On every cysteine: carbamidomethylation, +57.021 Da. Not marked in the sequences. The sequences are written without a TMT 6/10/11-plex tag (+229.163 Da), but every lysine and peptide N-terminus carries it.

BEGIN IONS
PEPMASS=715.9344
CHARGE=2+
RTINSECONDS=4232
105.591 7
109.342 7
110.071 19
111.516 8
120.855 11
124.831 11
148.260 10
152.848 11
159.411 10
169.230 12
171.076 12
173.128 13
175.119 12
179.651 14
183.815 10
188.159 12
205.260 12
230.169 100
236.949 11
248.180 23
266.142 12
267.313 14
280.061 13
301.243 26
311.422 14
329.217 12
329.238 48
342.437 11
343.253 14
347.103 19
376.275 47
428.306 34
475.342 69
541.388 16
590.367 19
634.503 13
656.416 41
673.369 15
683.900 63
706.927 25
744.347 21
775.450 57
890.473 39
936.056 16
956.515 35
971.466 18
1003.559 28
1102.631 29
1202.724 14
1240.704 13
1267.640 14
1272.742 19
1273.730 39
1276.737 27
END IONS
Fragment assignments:
ion	m/z
y1 +K	376.275
y2 +V	475.342
y3 +D	590.367
y5 +GQ	775.450
y6 +N[Deamidated]	890.473
y7 +I	1003.559
y8 +V	1102.631
b1 +V	329.238
b2 +V	428.306
b3 +I	541.388
b4 +N[Deamidated]	656.416
b7 +GQD	956.515
a1	301.243
precursor-H2O++	706.927
intact tag	230.169
Leading candidate: VVIN[Deamidated]GQDVK 99%
Elemental formula: C58[13C]8H113N13[15N]2O19 | Error: -0.3 ppm | Intensity explained: 50% | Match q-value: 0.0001 | Protein: Leukotriene A(4) hydrolase (LTA4H, A0ABI7XWI5) | Residues: 65-73 | Species: Felis catus | Order taken from the database: G5-Q6

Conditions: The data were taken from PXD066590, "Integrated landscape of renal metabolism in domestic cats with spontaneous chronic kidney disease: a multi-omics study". In terms of species, the sample is from Felis catus. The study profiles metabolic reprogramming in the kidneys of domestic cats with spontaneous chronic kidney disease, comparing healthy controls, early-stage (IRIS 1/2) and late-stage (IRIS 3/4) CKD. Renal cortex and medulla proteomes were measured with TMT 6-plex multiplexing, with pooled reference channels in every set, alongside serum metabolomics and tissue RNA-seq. Experimental condition: material: kidney cortex. Protein cleavage by trypsin. Recorded on Orbitrap Fusion Lumos.